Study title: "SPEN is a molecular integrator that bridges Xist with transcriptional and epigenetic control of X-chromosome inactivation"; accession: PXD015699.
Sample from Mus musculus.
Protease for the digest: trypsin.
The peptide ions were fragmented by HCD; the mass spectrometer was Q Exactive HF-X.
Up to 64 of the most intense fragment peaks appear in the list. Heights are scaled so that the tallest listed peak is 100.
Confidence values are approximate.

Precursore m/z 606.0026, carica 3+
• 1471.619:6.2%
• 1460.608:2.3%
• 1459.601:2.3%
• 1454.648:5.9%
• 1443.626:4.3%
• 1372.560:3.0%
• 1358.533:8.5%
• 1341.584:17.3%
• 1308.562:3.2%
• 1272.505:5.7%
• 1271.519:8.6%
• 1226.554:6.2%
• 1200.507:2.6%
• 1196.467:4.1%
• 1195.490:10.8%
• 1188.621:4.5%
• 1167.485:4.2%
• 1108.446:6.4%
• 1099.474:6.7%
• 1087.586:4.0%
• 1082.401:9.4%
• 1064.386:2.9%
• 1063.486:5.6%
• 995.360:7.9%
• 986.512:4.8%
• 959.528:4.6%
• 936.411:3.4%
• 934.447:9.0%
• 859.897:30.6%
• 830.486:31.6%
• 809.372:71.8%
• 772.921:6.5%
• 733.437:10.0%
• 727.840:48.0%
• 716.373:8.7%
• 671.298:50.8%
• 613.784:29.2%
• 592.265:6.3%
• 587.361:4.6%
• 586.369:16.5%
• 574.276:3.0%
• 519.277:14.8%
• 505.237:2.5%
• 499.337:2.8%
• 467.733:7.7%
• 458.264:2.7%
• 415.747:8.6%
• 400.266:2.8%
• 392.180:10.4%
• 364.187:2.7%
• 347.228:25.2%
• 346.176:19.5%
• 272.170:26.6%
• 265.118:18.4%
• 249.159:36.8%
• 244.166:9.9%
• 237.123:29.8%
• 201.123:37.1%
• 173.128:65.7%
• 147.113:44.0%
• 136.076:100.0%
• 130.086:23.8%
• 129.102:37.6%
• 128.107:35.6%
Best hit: TGLIDKTQEPFSVRPK
Match confidence: 0.99
Lower-ranked matches: -
Elemental formula: C81H134N22O25
Monoisotopic mass: 1814.9890 Da
Error: -1.7 ppm
Explained intensity: 21%
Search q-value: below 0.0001
Protein match: mRNA-capping enzyme (Rngtt, O55236)
Protein positions: 398-413
Measured neutral mass: 1814.986 Da
Marked peaks:
129.102 y1-H2O
130.086 y1-NH3
147.113 y1
244.166 y2
400.266 y3
415.747 y7++
499.337 y4
586.369 y5
716.373 y12++
733.437 y6
772.921 y13++
830.486 y7
959.528 y8
986.512 b9
1087.586 y9
1188.621 y10